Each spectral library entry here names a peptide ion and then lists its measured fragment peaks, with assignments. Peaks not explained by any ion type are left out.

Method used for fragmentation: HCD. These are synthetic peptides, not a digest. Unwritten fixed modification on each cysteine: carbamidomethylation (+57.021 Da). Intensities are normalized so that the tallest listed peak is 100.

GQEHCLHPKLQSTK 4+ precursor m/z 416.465
110.07 73 immonium H
129.10 76 y1-H2O
130.09 27 y1-NH3
133.04 4 immonium C(cam)
147.11 31 y1
169.06 36 b2-NH3
186.09 30 b2
226.16 28 internal PK
230.15 5 y2-H2O
242.15 7 internal LQ
248.16 13 y2
249.10 22 internal EH-H2O
251.15 7 internal LH
267.11 15 internal EH
298.10 11 internal HC
335.19 29 y3
339.24 7 internal PKL
352.72 8 y6^2+
392.24 7 y7-H2O^2+
392.73 9 y7-NH3^2+
401.25 100 y7^2+
404.56 7 y10^3+
411.18 21 internal HCL
412.21 7 prec-NH3^4+
412.46 5 prec-NH3^4+ 13C
423.17 9 b7-NH3^2+
427.14 9 internal EHC
431.69 7 b7^2+
445.24 8 y4-H2O
446.23 17 y4-NH3
450.24 40 y11^3+
460.77 5 y8-H2O^2+
463.25 13 y4
469.77 15 y8^2+
493.26 6 y12^3+
548.24 9 internal HCLH
558.33 5 y5-H2O
576.34 49 y5
597.82 5 y10-NH3^2+
606.33 27 y10^2+
612.22 4 b5
655.38 6 internal PKLQST
704.43 24 y6
725.30 5 b6
801.48 31 y7
Certainty: 99%

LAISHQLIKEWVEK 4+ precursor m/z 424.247
110.07 7 immonium H
129.10 28 y1-H2O
130.09 9 y1-NH3
147.11 17 y1
157.13 60 a2
159.09 5 immonium W
173.13 9 internal IS-CO
185.13 23 b2
199.18 13 internal LI-CO
201.12 6 internal IS
225.10 17 internal SH
227.17 6 internal LI
258.14 6 y2-H2O
276.16 7 y2
353.16 6 internal SHQ
375.22 6 y3
409.72 7 y6^2+
437.25 12 y10^3+
466.26 34 y11^3+
503.95 43 y12^3+
522.81 4 y8^2+
527.63 39 y13^3+
561.31 10 y4
577.83 5 y9-H2O^2+
578.33 8 y9-NH3^2+
578.83 10 y9-NH3^2+ 13C
646.36 4 y10-H2O^2+
650.36 6 b6
655.37 22 y10^2+
672.34 5 y5-H2O
690.35 13 y5
698.88 100 y11^2+
755.42 3 y12^2+
755.93 4 y12^2+ 13C
763.45 5 b7
818.44 12 y6
931.53 5 y7
1044.60 7 y8
1155.65 3 y9-NH3
1172.67 6 y9
Certainty: 99%